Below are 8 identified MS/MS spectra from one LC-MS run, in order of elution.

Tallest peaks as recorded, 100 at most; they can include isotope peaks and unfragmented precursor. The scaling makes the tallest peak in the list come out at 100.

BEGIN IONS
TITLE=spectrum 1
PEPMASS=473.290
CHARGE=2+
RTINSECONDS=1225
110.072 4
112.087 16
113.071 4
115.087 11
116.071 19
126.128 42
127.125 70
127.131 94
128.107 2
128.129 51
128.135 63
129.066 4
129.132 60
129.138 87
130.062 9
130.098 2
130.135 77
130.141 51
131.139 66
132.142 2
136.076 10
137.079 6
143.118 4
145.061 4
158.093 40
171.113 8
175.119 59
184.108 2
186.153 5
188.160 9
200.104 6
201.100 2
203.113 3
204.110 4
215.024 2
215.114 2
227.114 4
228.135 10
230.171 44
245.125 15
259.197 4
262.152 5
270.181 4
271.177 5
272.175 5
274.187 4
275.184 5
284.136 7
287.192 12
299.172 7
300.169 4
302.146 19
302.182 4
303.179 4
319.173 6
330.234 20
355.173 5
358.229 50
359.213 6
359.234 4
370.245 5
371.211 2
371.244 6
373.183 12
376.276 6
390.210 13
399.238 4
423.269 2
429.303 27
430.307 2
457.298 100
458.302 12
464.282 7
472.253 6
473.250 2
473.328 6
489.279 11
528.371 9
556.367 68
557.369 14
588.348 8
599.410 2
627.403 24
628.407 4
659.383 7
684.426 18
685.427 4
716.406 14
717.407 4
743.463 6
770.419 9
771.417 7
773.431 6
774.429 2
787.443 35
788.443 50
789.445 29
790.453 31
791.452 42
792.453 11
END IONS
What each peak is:
175.119: y1+ +R
262.152: y2+ +S
319.173: y3+ +G
390.210: y4+ +A
489.279: y5+ +V
588.348: y6+ +V
659.383: y7+ +A
287.192: b1+ +(tmt)-G
358.229: b2+ +A
457.298: b3+ +V
556.367: b4+ +V
627.403: b5+ +A
684.426: b6+ +G
158.093: y1-NH3+
245.125: y2-NH3+
302.146: y3-NH3+
373.183: y4-NH3+
259.197: a1+
330.234: a2+
429.303: a3+
528.371: a4+
599.410: a5+
464.282: prec-H2O++
129.066: int(AG)
143.118: int(AV-CO)
145.061: int(GS)
171.113: int(AV)
228.135: int(VAG)
270.181: int(AVV)
112.087: imm(R-NH3)
230.171: cleaved tag
126.128: reporter
127.125: reporter
127.131: reporter
128.129: reporter
128.135: reporter
129.132: reporter
129.138: reporter
130.135: reporter
130.141: reporter
131.139: reporter
132.142: reporter isotope
359.234: b2+ isotope
430.307: a3+ isotope
458.302: b3+ isotope
557.369: b4+ isotope
628.407: b5+ isotope
685.427: b6+ isotope
ID: (tmt)-GAVVAGSR
Confidence: very high, 99%
Next best: n/a
Matched intensity: 75%
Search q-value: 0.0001
Protein match: Serine--tRNA ligase, cytoplasmic (Sars1, P26638)
Protein positions: 185-192
Order taken from the database: none

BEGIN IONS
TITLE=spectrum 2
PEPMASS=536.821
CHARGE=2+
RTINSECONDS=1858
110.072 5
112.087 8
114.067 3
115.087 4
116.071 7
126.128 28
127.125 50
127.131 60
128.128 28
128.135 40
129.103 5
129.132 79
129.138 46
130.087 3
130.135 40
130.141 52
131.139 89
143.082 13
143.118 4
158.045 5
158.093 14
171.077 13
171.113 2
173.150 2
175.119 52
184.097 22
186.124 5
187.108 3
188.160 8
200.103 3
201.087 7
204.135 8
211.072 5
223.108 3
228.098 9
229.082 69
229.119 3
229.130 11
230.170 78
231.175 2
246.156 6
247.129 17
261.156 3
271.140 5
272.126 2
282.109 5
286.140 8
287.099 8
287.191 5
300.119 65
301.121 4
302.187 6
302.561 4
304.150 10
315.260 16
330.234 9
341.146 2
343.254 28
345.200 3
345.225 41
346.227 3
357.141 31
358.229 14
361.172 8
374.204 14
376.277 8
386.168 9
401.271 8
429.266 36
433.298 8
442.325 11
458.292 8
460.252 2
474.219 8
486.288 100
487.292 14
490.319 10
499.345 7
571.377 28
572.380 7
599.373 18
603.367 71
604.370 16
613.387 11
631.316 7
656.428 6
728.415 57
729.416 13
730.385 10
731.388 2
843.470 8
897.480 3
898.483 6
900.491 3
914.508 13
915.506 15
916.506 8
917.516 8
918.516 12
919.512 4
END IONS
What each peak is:
175.119: y1+ +R
246.156: y2+ +A
345.225: y3+ +V
460.252: y4+ +D
631.316: y6+ +GN
730.385: y7+ +V
343.254: b1+ +(tmt)-L
442.325: b2+ +V
499.345: b3+ +G
613.387: b4+ +N
728.415: b5+ +D
158.093: y1-NH3+
229.130: y2-NH3+
315.260: a1+
271.140: int(VGN)
286.140: int(DVA)
287.099: int(GND)
386.168: int(VGND)
112.087: imm(R-NH3)
230.170: cleaved tag
126.128: reporter
127.125: reporter
127.131: reporter
128.128: reporter
128.135: reporter
129.132: reporter
129.138: reporter
130.135: reporter
130.141: reporter
131.139: reporter
231.175: cleaved tag isotope
346.227: y3+ isotope
729.416: b5+ isotope
731.388: y7+ isotope
ID: (tmt)-LVGNDVAR
Confidence: very high, 99%
Next best: n/a
Matched intensity: 52%
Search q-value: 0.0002
Protein match: Lipoprotein lipase (Lpl, P11152)
Protein positions: 130-137
Order taken from the database: none

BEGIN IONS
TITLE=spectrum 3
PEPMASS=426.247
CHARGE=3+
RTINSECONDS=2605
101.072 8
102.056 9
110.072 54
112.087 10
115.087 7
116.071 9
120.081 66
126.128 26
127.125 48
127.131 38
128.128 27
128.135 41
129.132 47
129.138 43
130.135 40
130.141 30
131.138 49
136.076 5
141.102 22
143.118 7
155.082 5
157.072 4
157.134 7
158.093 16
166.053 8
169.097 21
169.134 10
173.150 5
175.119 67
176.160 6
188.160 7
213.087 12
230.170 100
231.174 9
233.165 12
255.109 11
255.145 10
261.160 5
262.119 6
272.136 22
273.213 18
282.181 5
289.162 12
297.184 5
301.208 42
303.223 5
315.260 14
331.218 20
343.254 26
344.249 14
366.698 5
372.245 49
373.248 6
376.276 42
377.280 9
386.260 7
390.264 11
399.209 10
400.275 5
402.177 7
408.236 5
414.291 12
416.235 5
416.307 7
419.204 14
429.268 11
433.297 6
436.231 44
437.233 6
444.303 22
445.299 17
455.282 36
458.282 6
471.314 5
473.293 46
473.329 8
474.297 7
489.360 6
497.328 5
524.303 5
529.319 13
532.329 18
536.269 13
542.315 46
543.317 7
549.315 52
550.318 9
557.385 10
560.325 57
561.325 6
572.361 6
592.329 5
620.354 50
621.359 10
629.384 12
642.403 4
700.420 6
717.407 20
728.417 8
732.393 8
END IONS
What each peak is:
175.119: y1+ +R
289.162: y2+ +N
436.231: y3+ +F
549.315: y4+ +L
620.354: y5+ +A
717.407: y6+ +P
301.208: b1+ +(tmt)-A
372.245: b2+ +A
473.293: b3+ +T
560.325: b4+ +S
728.417: b6+ +PA
158.093: y1-NH3+
272.136: y2-NH3+
419.204: y3-NH3+
455.282: b3-H2O+
542.315: b4-H2O+
273.213: a1+
344.249: a2+
445.299: a3+
532.329: a4+
700.420: a6+
141.102: int(PA-CO)
169.097: int(PA)
233.165: int(LF-CO)
261.160: int(LF)
262.119: int(FN)
282.181: int(PAL)
112.087: imm(R-NH3)
120.081: imm(F)
230.170: cleaved tag
126.128: reporter
127.125: reporter
127.131: reporter
128.128: reporter
128.135: reporter
129.132: reporter
129.138: reporter
130.135: reporter
130.141: reporter
131.138: reporter
231.174: cleaved tag isotope
373.248: b2+ isotope
437.233: y3+ isotope
474.297: b3+ isotope
543.317: b4-H2O+ isotope
550.318: y4+ isotope
561.325: b4+ isotope
621.359: y5+ isotope
ID: (tmt)-AATSPALFNR
Confidence: very high, 99%
Next best: n/a
Matched intensity: 72%
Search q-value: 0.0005
Protein match: Cytoplasmic dynein 1 heavy chain 1 (Dync1h1, Q9JHU4)
Protein positions: 3077-3086
Order taken from the database: none

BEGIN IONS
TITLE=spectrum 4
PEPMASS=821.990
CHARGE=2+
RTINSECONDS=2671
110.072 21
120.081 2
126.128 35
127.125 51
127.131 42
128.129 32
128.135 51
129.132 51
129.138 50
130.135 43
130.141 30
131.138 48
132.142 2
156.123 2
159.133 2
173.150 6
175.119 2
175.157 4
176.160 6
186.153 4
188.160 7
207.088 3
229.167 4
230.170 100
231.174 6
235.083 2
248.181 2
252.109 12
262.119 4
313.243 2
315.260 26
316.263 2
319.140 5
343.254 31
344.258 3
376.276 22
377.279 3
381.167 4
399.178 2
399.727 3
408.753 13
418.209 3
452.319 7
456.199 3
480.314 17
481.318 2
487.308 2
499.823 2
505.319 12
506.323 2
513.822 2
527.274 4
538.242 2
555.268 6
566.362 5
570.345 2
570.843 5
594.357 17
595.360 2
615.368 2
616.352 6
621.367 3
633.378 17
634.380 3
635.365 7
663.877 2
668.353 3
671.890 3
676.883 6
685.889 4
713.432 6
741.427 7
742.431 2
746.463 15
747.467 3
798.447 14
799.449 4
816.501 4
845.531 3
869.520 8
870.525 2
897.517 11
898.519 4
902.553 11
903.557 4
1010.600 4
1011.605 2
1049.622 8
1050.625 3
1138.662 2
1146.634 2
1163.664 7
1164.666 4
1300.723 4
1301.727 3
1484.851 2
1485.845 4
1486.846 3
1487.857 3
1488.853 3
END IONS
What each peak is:
376.276: y1+ +K(tmt)
505.319: y2+ +E
633.378: y3+ +Q
746.463: y4+ +I
845.531: y5+ +V
902.553: y6+ +G
1049.622: y7+ +F
1163.664: y8+ +N
1300.723: y9+ +H
343.254: b1+ +(tmt)-I
480.314: b2+ +H
594.357: b3+ +N
741.427: b4+ +F
798.447: b5+ +G
399.727: b5++
897.517: b6+ +V
1010.600: b7+ +I
1138.662: b8+ +Q
487.308: y2-H2O+
615.368: y3-H2O+
616.352: y3-NH3+
1146.634: y8-NH3+
315.260: a1+
452.319: a2+
566.362: a3+
713.432: a4+
869.520: a6+
252.109: int(HN)
262.119: int(NF)
319.140: int(NFG)
399.178: int(HNF)
418.209: int(NFGV)
456.199: int(HNFG)
110.072: imm(H)
120.081: imm(F)
230.170: cleaved tag
126.128: reporter
127.125: reporter
127.131: reporter
128.129: reporter
128.135: reporter
129.132: reporter
129.138: reporter
130.135: reporter
130.141: reporter
131.138: reporter
132.142: reporter isotope
231.174: cleaved tag isotope
316.263: a1+ isotope
344.258: b1+ isotope
377.279: y1+ isotope
481.318: b2+ isotope
506.323: y2+ isotope
595.360: b3+ isotope
634.380: y3+ isotope
742.431: b4+ isotope
747.467: y4+ isotope
799.449: b5+ isotope
870.525: a6+ isotope
898.519: b6+ isotope
903.557: y6+ isotope
1011.605: b7+ isotope
1050.625: y7+ isotope
1164.666: y8+ isotope
1301.727: y9+ isotope
ID: (tmt)-IHNFGVIQEK(tmt)
Confidence: very high, 99%
Next best: n/a
Matched intensity: 87%
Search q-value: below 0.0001
Protein match: Very long-chain specific acyl-CoA dehydrogenase, mitochondrial (Acadvl, P50544)
Protein positions: 374-383
Order taken from the database: none

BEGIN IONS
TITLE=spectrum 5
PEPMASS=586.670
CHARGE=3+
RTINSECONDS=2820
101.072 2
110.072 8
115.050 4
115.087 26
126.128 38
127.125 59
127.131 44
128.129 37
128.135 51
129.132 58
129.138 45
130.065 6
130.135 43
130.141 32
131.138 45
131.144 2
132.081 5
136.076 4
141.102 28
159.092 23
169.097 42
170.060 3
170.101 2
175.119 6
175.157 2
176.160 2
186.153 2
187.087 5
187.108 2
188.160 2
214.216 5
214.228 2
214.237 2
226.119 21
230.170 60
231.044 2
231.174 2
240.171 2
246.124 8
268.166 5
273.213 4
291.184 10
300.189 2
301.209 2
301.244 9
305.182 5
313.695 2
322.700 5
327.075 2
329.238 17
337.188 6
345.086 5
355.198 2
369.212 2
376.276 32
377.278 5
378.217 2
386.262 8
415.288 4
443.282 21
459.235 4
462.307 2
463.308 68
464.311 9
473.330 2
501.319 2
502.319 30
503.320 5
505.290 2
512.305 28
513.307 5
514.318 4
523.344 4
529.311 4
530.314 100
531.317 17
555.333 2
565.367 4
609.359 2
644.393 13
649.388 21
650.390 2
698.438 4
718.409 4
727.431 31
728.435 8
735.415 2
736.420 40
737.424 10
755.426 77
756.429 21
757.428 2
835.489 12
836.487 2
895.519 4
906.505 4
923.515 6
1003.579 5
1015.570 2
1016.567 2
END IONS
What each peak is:
376.276: y1+ +K(tmt)
463.308: y2+ +S
649.388: y3+ +W
736.420: y4+ +S
835.489: y5+ +V
1003.579: y7+ +PA
329.238: b1+ +(tmt)-V
386.262: b2+ +G
443.282: b3+ +G
530.314: b4+ +S
755.426: b6+ +PQ
923.515: b8+ +PA
718.409: y4-H2O+
512.305: b4-H2O+
609.359: b5-H2O+
301.244: a1+
415.288: a3+
502.319: a4+
727.431: a6+
895.519: a8+
115.050: int(GG)
141.102: int(PA-CO)
169.097: int(PA)
187.108: int(VS)
226.119: int(PQ)
268.166: int(PAV)
355.198: int(PAVS)
101.072: imm(Q)
159.092: imm(W)
230.170: cleaved tag
126.128: reporter
127.125: reporter
127.131: reporter
128.129: reporter
128.135: reporter
129.132: reporter
129.138: reporter
130.135: reporter
130.141: reporter
131.138: reporter
131.144: reporter
170.101: int(PA) isotope
231.174: cleaved tag isotope
377.278: y1+ isotope
464.311: y2+ isotope
503.320: a4+ isotope
513.307: b4-H2O+ isotope
531.317: b4+ isotope
650.390: y3+ isotope
728.435: a6+ isotope
737.424: y4+ isotope
756.429: b6+ isotope
757.428: b6+ 2nd isotope
836.487: y5+ isotope
ID: (tmt)-VGGSPQPAVSWSK(tmt)
Confidence: very high, 99%
Next best: n/a
Matched intensity: 86%
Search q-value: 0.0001
Protein match: Obscurin (Obscn, A2AAJ9)
Protein positions: 132-144
Order taken from the database: P5-Q6, P7-A8

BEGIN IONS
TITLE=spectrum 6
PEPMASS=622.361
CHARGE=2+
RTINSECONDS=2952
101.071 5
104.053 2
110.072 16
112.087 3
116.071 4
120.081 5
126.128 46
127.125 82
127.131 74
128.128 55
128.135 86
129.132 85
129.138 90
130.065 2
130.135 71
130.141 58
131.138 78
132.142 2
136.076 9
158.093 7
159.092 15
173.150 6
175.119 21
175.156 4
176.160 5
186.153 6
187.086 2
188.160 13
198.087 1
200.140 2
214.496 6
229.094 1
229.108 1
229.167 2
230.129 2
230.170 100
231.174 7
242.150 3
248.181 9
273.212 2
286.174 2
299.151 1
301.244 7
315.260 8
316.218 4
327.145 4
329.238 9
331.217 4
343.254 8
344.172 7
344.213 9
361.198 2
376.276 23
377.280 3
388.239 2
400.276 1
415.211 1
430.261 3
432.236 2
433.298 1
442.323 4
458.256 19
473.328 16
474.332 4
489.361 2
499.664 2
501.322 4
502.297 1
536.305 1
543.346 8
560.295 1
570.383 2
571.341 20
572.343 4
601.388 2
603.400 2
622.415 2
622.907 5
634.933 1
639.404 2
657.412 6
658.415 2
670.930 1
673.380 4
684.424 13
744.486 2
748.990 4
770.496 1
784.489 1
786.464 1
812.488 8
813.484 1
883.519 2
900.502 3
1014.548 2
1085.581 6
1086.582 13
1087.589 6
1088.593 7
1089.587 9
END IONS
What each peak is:
175.119: y1+ +R
361.198: y2+ +W
432.236: y3+ +A
560.295: y4+ +Q
673.380: y5+ +I
786.464: y6+ +I
900.502: y7+ +N
344.213: b1+ +(tmt)-N
458.256: b2+ +N
571.341: b3+ +I
684.424: b4+ +I
812.488: b5+ +Q
883.519: b6+ +A
158.093: y1-NH3+
344.172: y2-NH3+
415.211: y3-NH3+
316.218: a1+
430.261: a2+
543.346: a3+
784.489: a5+
101.071: imm(Q)
112.087: imm(R-NH3)
159.092: imm(W)
230.170: cleaved tag
126.128: reporter
127.125: reporter
127.131: reporter
128.128: reporter
128.135: reporter
129.132: reporter
129.138: reporter
130.135: reporter
130.141: reporter
131.138: reporter
132.142: reporter isotope
231.174: cleaved tag isotope
572.343: b3+ isotope
813.484: b5+ isotope
ID: (tmt)-NNIIQAWR
Confidence: very high, 99%
Next best: n/a
Matched intensity: 78%
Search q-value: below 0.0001
Protein match: Glycine--tRNA ligase (Gars1, Q9CZD3)
Protein positions: 149-156
Order taken from the database: none

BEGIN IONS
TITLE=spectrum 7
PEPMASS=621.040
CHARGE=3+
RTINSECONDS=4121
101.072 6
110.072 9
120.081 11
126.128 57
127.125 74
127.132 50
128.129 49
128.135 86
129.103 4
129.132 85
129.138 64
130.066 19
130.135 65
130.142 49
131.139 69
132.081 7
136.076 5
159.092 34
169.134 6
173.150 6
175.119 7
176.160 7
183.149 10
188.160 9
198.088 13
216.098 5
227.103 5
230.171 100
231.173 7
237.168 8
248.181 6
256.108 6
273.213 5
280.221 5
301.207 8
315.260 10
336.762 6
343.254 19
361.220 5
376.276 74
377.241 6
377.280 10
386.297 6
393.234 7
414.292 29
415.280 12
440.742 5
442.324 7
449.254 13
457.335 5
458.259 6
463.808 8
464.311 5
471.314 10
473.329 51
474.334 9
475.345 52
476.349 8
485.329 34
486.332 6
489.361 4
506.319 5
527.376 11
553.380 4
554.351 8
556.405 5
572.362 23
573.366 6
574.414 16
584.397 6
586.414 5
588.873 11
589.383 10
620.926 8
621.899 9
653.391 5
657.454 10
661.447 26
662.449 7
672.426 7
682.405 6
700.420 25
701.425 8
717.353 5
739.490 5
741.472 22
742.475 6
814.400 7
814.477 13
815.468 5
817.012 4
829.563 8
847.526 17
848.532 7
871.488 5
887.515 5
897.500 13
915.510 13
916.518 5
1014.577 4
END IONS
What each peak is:
376.276: y1+ +K(tmt)
475.345: y2+ +V
574.414: y3+ +V
661.447: y4+ +S
847.526: y5+ +W
343.254: b1+ +(tmt)-I
414.292: b2+ +A
485.329: b3+ +A
572.362: b4+ +S
700.420: b5+ +Q
915.510: b7+ +NT
1014.577: b8+ +V
556.405: y3-H2O+
554.351: b4-H2O+
682.405: b5-H2O+
897.500: b7-H2O+
315.260: a1+
386.297: a2+
457.335: a3+
672.426: a5+
887.515: a7+
198.088: int(SQ-H2O)
216.098: int(SQ)
101.072: imm(Q)
159.092: imm(W)
230.171: cleaved tag
126.128: reporter
127.125: reporter
127.132: reporter
128.129: reporter
128.135: reporter
129.132: reporter
129.138: reporter
130.135: reporter
130.142: reporter
131.139: reporter
231.173: cleaved tag isotope
377.280: y1+ isotope
476.349: y2+ isotope
486.332: b3+ isotope
573.366: b4+ isotope
662.449: y4+ isotope
701.425: b5+ isotope
848.532: y5+ isotope
916.518: b7+ isotope
ID: (tmt)-IAASQNTVWSVVK(tmt)
Confidence: very high, 99%
Next best: n/a
Matched intensity: 73%
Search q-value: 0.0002
Protein match: Mitochondrial ornithine transporter 1 (Slc25a15, Q9WVD5)
Protein positions: 146-158
Order taken from the database: N6-T7

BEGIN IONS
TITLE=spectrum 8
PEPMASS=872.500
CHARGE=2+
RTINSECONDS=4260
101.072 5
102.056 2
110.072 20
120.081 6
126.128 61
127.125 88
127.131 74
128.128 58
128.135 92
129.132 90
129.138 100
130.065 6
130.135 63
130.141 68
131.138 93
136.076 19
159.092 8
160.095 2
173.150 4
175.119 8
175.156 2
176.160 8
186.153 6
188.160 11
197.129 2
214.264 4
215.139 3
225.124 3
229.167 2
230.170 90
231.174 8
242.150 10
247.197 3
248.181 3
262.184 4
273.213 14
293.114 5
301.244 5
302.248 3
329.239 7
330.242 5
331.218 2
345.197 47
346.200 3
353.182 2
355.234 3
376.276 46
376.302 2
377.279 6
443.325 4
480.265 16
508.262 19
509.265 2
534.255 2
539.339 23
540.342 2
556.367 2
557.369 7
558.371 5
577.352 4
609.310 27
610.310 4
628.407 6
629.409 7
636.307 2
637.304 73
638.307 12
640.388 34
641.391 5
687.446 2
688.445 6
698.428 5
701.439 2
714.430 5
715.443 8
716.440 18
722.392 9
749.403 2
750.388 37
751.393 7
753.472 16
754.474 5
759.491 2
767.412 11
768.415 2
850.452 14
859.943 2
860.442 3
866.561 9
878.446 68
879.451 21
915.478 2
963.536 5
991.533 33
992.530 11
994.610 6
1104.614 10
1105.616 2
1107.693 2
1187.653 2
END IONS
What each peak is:
376.276: y1+ +K(tmt)
539.339: y2+ +Y
640.388: y3+ +T
753.472: y4+ +I
866.561: y5+ +L
994.610: y6+ +Q
1107.693: y7+ +L
345.197: b1+ +(tmt)-D
508.262: b2+ +Y
637.304: b3+ +E
750.388: b4+ +L
878.446: b5+ +Q
991.533: b6+ +L
1104.614: b7+ +I
1187.653: b8-H2O+
480.265: a2+
609.310: a3+
722.392: a4+
850.452: a5+
963.536: a6+
197.129: int(IT-H2O)
215.139: int(IT)
242.150: int(LQ)
293.114: int(YE)
355.234: int(LQL)
534.255: int(YELQ)
101.072: imm(Q)
102.056: imm(E)
136.076: imm(Y)
230.170: cleaved tag
126.128: reporter
127.125: reporter
127.131: reporter
128.128: reporter
128.135: reporter
129.132: reporter
129.138: reporter
130.135: reporter
130.141: reporter
131.138: reporter
231.174: cleaved tag isotope
346.200: b1+ isotope
377.279: y1+ isotope
509.265: b2+ isotope
540.342: y2+ isotope
610.310: a3+ isotope
638.307: b3+ isotope
641.391: y3+ isotope
751.393: b4+ isotope
754.474: y4+ isotope
879.451: b5+ isotope
992.530: b6+ isotope
1105.616: b7+ isotope
ID: (tmt)-DYELQLITYK(tmt)
Confidence: very high, 99%
Next best: n/a
Matched intensity: 86%
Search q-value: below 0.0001
Protein match: Plectin (Plec, Q9QXS1)
Protein positions: 1426-1435
Order taken from the database: none

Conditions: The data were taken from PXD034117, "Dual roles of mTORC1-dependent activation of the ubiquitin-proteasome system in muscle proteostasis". The sample material stems from Mus musculus. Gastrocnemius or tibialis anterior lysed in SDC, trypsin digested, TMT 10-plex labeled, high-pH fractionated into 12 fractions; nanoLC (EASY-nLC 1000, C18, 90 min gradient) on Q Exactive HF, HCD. Sample conditions: material: skeletal muscle. The peptides come from proteins digested with trypsin. Spectra from Q Exactive HF.